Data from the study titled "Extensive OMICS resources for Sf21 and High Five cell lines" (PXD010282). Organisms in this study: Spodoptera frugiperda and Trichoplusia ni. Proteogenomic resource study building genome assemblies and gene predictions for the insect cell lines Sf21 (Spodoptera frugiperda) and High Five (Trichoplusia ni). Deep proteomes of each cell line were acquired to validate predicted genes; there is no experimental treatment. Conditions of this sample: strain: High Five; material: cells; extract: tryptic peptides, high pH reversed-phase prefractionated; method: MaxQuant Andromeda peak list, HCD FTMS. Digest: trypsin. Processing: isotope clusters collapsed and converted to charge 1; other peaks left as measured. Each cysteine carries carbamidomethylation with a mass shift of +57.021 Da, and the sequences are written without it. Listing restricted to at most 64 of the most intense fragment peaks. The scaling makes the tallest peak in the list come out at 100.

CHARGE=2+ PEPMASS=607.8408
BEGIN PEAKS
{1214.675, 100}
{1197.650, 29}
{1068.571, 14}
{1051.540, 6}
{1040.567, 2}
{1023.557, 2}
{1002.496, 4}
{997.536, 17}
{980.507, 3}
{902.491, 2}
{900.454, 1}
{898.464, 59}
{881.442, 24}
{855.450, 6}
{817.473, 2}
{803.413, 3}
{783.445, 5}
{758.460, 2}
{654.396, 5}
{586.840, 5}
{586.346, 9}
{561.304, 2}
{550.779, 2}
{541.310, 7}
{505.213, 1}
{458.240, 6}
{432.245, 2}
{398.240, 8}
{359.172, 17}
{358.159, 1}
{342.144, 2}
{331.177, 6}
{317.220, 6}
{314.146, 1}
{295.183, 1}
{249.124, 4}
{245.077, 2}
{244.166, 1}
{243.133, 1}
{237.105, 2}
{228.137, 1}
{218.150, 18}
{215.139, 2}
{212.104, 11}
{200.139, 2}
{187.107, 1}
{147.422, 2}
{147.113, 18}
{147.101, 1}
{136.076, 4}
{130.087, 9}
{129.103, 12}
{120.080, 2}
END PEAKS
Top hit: [Carbamyl]-RLVEIEDVAK (50%); else [Carbamyl]-RLVELEDVAK (35%)
These differ only by I and L, which have the same mass.
Measured neutral mass: 1213.667 Da
Peak annotations, assuming the first: 147.113: y1 +K, 218.150: y2 +A, 317.220: y3 +V, 432.245: y4 +D, 803.413: y7 +EIE, 902.491: y8 +V, 541.310: b4, 654.396: b5 +I, 783.445: b6 +E, 898.464: b7 +D, 997.536: b8 +V, 1068.571: b9 +A, 129.103: y1-H2O, 130.087: y1-NH3, 200.139: y2-H2O, 295.183: b2-H2O, 881.442: b7-NH3, 980.507: b8-NH3, 1051.540: b9-NH3, 1214.675: p, 215.139: int EI-CO, 243.133: int EI, 245.077: int ED, 358.159: int IED